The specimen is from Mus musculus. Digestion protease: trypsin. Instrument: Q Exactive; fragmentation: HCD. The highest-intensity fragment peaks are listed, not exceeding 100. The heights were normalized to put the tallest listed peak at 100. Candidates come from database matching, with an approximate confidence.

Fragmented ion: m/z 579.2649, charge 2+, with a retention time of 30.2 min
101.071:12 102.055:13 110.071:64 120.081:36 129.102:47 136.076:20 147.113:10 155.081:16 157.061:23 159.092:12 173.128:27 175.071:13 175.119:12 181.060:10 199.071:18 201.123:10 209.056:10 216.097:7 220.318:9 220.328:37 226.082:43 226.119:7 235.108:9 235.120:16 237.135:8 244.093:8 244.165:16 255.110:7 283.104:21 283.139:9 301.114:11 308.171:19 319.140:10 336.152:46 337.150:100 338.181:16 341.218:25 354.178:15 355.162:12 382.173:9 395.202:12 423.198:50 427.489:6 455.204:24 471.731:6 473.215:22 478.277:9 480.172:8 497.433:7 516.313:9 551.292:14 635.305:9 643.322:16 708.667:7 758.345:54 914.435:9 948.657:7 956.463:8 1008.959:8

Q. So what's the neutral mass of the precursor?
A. Computed: 1156.515 Da. Method: (m/z − 1.00728) × 2.

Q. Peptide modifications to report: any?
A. The answer is no.

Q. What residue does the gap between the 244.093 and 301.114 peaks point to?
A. A difference of 57.021 is observed; it matches glycine (G), residue mass 57.021.

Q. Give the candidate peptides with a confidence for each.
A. ENGVDAVHPGY (99%)

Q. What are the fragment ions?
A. y3+ 336.152, y4+ 473.215, y6+ 643.322, y7+ 758.345, y9+ 914.435, b2+ 244.093, b3+ 301.114, y4-H2O+ 455.204, b2-H2O+ 226.082, b3-H2O+ 283.104, b4-H2O+ 382.173, a1+ 102.055, a2+ 216.097, AVH internal 308.171, DAVH internal 423.198, Imm-H 110.071, Imm-Y 136.076

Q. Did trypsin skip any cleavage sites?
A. There are none.

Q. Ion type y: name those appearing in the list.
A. y3, y4, y6, y7 and y9.